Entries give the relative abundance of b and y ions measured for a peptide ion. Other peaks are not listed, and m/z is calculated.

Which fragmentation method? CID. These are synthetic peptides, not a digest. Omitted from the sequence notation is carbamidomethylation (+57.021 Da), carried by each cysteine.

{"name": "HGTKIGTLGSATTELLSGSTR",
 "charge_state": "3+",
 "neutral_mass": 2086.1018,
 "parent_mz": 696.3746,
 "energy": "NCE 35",
 "mzs": [254.1297, 276.1666, 296.1353, 297.6715, 363.1987, 367.2138, 404.7374, 420.2201, 424.2303, 431.7351, 476.7642, 507.2521, 512.2827, 532.7828, 537.3143, 562.8066, 568.3013, 594.3358, 611.8173, 613.3304, 620.3362, 640.3281, 677.8517, 733.4203, 734.3937, 747.3939, 775.9047, 790.9358, 808.4676, 834.4518, 862.4629, 865.4890, 896.4942, 906.4785, 947.0180, 952.5211, 957.0024, 963.5106, 975.5287, 1023.5582, 1064.5582, 1124.6058, 1135.5953, 1222.6273, 1279.6488],
 "intensities": [2, 2, 2, 1, 9, 3, 2, 63, 4, 2, 3, 100, 13, 2, 4, 16, 4, 5, 3, 12, 62, 4, 36, 47, 72, 3, 1, 77, 7, 57, 39, 9, 4, 9, 5, 2, 4, 32, 20, 5, 24, 2, 6, 3, 5],
 "ion": ["y5++", "y2", "b3", "b6++", "y3", "y7++", "b8++", "y4", "b4", "y8++", "b10++", "y5", "b11++", "y10++", "b5", "b12++", "y11++", "b6", "y12++", "b13++", "y6", "y13++", "b14++", "y7", "b15++", "y15++", "y16++", "b16++", "b8", "b17++", "y8", "b9", "y18++", "b19++", "y19++", "b10", "b20++", "y9", "y20++", "b11", "y10", "b12", "y11", "y12", "y13"]}

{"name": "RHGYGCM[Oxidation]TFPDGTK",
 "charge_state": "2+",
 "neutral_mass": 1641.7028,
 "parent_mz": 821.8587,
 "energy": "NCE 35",
 "mzs": [294.1673, 305.1819, 351.1888, 420.2089, 439.6734, 514.2521, 517.2617, 563.7315, 612.2579, 646.7679, 664.3301, 669.7714, 675.2787, 698.2820, 731.3042, 743.8081, 748.8059, 765.3777, 878.3396, 979.3873, 1126.4557, 1129.4652, 1338.5354, 1349.5500, 1395.5569, 1486.6090, 1496.6045],
 "intensities": [7, 65, 2, 4, 2, 7, 78, 2, 2, 7, 13, 7, 4, 7, 13, 2, 20, 11, 9, 4, 100, 4, 87, 11, 4, 7, 2],
 "ion": ["b2", "y3", "b3", "y4", "b7++", "b4", "y5", "b9++", "b10++", "y11++", "y6", "b11++", "y12++", "b12++", "b6", "y13++", "b13++", "y7", "b7", "b8", "b9", "y10", "b11", "y12", "b12", "y13", "b13"]}

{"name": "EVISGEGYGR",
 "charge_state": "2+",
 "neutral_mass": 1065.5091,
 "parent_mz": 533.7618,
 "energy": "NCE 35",
 "mzs": [175.1190, 229.1183, 232.1404, 342.2024, 363.1643, 395.2037, 419.7063, 429.2344, 452.2252, 469.2405, 581.2678, 615.2985, 638.2892, 725.3213, 835.3832, 838.4053, 892.4047],
 "intensities": [1, 14, 27, 3, 9, 14, 53, 11, 78, 8, 14, 5, 48, 100, 17, 39, 2],
 "ion": ["y1", "b2", "y2", "b3", "y7++", "y3", "y8++", "b4", "y4", "y9++", "y5", "b6", "y6", "y7", "b8", "y8", "b9"]}